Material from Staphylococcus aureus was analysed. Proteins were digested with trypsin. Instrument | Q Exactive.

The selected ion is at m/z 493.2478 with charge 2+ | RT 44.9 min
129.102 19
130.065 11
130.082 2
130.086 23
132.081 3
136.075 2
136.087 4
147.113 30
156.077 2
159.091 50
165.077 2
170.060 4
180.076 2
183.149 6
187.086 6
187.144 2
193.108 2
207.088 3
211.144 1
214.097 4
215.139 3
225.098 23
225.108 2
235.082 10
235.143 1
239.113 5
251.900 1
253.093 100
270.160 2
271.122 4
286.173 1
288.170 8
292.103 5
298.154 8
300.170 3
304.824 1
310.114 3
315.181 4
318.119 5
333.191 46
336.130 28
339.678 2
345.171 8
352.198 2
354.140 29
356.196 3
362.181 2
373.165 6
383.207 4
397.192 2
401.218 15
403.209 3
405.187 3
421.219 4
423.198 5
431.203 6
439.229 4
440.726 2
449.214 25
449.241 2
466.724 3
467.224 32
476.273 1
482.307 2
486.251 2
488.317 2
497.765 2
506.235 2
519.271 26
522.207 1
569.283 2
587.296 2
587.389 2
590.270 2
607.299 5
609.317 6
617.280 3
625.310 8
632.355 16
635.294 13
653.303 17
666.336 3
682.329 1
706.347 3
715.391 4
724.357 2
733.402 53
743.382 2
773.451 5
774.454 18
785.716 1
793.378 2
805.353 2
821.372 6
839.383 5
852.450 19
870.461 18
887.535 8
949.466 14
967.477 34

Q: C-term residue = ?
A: It is lysine (K).

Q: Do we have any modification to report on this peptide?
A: No modification to report.

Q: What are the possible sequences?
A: DHTLWWK
Est. probability: 0.99

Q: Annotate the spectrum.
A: 147.11 = y1, 333.19 = y2, 519.27 = y3, 632.36 = y4, 733.40 = y5, 870.46 = y6, 253.09 = b2, 354.14 = b3, 467.22 = b4, 653.30 = b5, 839.38 = b6, 129.10 = y1-H2O, 130.09 = y1-NH3, 315.18 = y2-H2O, 715.39 = y5-H2O, 852.45 = y6-H2O, 235.08 = b2-H2O, 336.13 = b3-H2O, 449.21 = b4-H2O, 225.11 = b4-H2O 2+, 635.29 = b5-H2O, 821.37 = b6-H2O, 225.10 = a2, 439.23 = a4, 625.31 = a5, 187.14 = internal-TL-CO, 215.14 = internal-TL, 239.11 = internal-HT, 300.17 = internal-LW, 345.17 = internal-WW-CO, 352.20 = internal-HTL, 373.17 = internal-WW, 383.21 = internal-TLW-H2O, 401.22 = internal-TLW, 486.25 = internal-LWW, 587.30 = internal-TLWW, 159.09 = Imm-W

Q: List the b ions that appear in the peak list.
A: b2, b3, b4, b5 and b6.

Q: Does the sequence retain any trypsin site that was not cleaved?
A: Missed cleavages: none.